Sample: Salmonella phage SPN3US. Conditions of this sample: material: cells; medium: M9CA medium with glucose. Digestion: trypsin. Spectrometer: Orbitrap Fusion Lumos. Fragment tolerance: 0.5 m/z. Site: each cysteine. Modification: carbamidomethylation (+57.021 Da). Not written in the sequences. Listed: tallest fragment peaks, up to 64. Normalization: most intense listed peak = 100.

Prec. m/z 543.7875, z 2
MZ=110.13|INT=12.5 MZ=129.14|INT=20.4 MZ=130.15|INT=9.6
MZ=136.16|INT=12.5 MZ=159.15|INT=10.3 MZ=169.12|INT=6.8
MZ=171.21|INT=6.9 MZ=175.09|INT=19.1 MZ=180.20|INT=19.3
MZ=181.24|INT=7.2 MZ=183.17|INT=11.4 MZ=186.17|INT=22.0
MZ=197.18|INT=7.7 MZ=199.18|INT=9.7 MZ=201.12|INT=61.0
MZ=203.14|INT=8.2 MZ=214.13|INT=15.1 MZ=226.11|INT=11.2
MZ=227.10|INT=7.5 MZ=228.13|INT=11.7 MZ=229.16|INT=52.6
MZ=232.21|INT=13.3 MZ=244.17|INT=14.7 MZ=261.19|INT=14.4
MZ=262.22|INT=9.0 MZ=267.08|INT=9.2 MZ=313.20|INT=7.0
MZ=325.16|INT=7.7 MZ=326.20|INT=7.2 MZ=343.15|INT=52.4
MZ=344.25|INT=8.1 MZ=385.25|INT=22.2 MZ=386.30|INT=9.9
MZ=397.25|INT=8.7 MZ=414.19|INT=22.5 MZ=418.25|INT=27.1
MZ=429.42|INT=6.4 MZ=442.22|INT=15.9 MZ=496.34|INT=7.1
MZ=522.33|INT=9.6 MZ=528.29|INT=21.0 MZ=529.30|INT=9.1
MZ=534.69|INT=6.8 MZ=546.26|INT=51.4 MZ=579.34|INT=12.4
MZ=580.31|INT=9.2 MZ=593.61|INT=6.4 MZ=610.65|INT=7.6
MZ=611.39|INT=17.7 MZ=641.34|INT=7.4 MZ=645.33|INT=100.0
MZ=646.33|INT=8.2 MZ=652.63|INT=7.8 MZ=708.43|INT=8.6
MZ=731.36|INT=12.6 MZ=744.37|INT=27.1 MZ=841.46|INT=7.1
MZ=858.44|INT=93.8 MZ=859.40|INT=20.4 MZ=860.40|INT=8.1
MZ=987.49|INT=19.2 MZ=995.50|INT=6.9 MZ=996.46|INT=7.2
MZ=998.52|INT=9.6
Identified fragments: y1+ 175.09, y2+ 232.21, y3+ 418.25, y4+ 546.26, y5+ 645.33, y6+ 744.37, y7+ 858.44, y8+ 987.49, b2+ 229.16, b3+ 343.15, b4+ 442.22, y2-H2O+ 214.13, y4-H2O+ 528.29, y7-NH3+ 841.46, b3-H2O+ 325.16, a2+ 201.12, a4+ 414.19, a6+ 641.34, precursor-H2O++ 534.69, W immonium 159.15, y4-H2O+ iso1 529.30, y5+ iso1 646.33, y7+ iso1 859.40
Matches:
#1 VENVVQWGR (almost certain, 99%)
Elemental formula: C48H75N15O14
Cleavages seen: 8 of 8
Observed mass: 1085.560 Da
Residues whose order the peaks leave open: none